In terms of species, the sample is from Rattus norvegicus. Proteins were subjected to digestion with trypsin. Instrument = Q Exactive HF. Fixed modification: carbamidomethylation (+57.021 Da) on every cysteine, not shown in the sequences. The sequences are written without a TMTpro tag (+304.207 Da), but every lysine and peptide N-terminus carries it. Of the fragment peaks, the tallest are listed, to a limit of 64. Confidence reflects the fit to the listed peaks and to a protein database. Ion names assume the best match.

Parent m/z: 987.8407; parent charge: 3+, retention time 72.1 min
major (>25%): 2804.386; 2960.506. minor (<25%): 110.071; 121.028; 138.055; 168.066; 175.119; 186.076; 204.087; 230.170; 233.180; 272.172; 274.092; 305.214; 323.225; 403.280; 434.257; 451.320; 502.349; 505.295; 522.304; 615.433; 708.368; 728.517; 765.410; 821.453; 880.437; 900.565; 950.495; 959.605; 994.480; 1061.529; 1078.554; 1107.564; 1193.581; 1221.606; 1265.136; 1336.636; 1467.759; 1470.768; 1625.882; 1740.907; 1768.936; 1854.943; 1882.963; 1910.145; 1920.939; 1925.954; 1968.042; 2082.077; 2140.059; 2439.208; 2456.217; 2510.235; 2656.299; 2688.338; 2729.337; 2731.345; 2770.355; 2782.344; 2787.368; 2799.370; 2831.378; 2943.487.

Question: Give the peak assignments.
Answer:
1078.554,y9
1625.882,y11
2082.077,y15
880.437,b5
434.257,b1
505.295,b2
175.119,y1
821.453,y7
1740.907,y12
2439.208,y18-H2O
1854.943,y13
1193.581,y10
708.368,y6
522.304,y4
1336.636,b9
305.214,intact tag
994.480,b6
1221.606,b8
950.495,y8
1107.564,b7
1968.042,y14
2770.355,b19-NH3
1061.529,y9-NH3
1768.936,b10
765.410,b4
2510.235,y19-H2O

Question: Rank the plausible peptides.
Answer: Q[Deamidated]APYDNLNDKDQELGEYLAR (confidence 99%)